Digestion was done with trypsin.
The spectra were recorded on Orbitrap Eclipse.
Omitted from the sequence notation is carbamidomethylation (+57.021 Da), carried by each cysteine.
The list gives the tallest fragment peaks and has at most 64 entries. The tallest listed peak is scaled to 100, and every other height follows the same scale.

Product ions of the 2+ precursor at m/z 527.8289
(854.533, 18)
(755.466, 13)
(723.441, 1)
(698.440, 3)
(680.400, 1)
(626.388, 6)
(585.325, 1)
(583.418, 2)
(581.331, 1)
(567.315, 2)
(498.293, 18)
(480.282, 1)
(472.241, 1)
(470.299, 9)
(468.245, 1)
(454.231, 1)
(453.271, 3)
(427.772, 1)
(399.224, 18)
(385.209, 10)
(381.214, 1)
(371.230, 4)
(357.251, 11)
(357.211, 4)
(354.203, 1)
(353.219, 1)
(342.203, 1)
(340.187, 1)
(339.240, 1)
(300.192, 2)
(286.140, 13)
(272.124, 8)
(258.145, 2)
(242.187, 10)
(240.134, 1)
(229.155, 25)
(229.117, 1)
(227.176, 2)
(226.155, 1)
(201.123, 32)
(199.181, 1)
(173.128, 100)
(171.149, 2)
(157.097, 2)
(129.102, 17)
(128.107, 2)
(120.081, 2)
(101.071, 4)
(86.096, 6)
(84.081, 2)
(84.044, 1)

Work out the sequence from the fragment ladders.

The precursor ion at m/z 527.8289 carries charge 2+, so its neutral mass is 1053.643 Da.

y series, C-terminal end first, starting from the mass of water plus a proton (19.018):
y2 229.155: +210.137 = a gap that fits L/I + P (order open)
y3 357.251: +128.096 = K
y5 583.418: +226.167 = a gap consistent with L/I + L/I
y6 698.440: +115.022 = D
y7 755.466: +57.026 = G
y8 854.533: +99.067 = V
Mass difference, last y ion to MH+: 200.12 = a gap that fits L/I + S, or T + V (order open)

b ladder from the N-terminus, baseline proton = 1.007:
b2 201.123: +200.116 = a gap that fits L/I + S, or T + V (order open)
b3 300.192: +99.069 = V
b4 357.211: +57.019 = G
b5 472.241: +115.030 = D
b6 585.325: +113.084 = L/I

The complement of y 357.251 lies 113.08 from b 585.325: L/I

Combined: [200.116 Da]VGDLLK[210.137 Da]. These steps give only the mass of each gap. Each L may be isoleucine.

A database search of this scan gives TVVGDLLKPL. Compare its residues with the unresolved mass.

- TV: calculated 200.116, observed 200.116
- PL: calculated 210.137, observed 210.137
Whole peptide: calculated 1053.643 Da, measured 1053.643.

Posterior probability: 99%
What each peak is: 229.155 is y2, 357.251 is y3, 583.418 is y5, 698.440 is y6, 755.466 is y7, 854.533 is y8, 427.772 is y8++, 201.123 is b2, 300.192 is b3, 357.211 is b4, 472.241 is b5, 585.325 is b6, 339.240 is y3-H2O, 454.231 is b5-H2O, 567.315 is b6-H2O, 680.400 is b7-H2O, 173.128 is a2, 129.102 is internal-VG-CO, 157.097 is internal-VG, 199.181 is internal-LL-CO, 226.155 is internal-KP, 227.176 is internal-LL, 229.117 is internal-DL, 242.187 is internal-LK, 272.124 is internal-VGD, 286.140 is internal-GDL, 342.203 is internal-DLL, 385.209 is internal-VGDL, 399.224 is internal-GDLL, 470.299 is internal-DLLK, 84.081 is immonium K-NH3, 86.096 is immonium L/I